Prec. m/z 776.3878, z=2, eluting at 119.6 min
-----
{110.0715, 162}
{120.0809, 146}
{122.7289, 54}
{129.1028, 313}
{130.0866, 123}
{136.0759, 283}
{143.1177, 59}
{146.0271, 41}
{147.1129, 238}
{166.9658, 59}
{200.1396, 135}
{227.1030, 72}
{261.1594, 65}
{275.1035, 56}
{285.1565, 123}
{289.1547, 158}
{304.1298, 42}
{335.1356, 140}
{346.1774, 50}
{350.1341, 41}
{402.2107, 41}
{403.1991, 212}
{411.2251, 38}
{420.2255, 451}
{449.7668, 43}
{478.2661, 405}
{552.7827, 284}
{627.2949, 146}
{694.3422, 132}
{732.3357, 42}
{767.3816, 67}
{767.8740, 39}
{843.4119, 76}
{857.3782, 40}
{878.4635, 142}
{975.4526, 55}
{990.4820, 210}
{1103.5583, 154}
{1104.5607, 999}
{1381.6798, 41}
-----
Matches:
* GLGGYPEALTDPAYK (99%)
Modifications: none; Formula: C71H106N16O23; Calculated monoisotopic mass: 1550.7617 Da; Mass error: -0.4 ppm; Intensity explained: 61%; Bonds covered: 6 of 14; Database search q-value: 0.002; Source protein: Carbamoyl-phosphate synthase [ammonia], mitochondrial (Cps1, Q8C196); Position in protein: 76-90; Measured neutral mass: 1550.761 Da; Order not fixed by the main ion series: G1-G4, P6-E7, A8-L9, T10-D11, P12-Y14
Peak assignments: {"y1-H2O": 129.1028, "y1-NH3": 130.0866, "imm(Y)": 136.0759, "a2": 143.1177, "y1": 147.1129, "a3": 200.1396, "int PE": 227.1030, "b4": 285.1565, "int PEAL": 411.2251, "y4": 478.2661, "y10++": 552.7827, "y6": 694.3422, "prec-H2O++": 767.3816, "prec-NH3++": 767.8740, "y8": 878.4635, "y9-NH3": 990.4820, "y10": 1104.5607}

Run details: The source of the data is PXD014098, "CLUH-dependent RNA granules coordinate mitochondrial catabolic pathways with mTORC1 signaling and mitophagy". Derived from Mus musculus. Sample conditions: material: primary hepatocytes; genotype: liver-specific Cluh knockout. Enzyme: trypsin. Fragmentation by HCD; spectra measured on Q Exactive.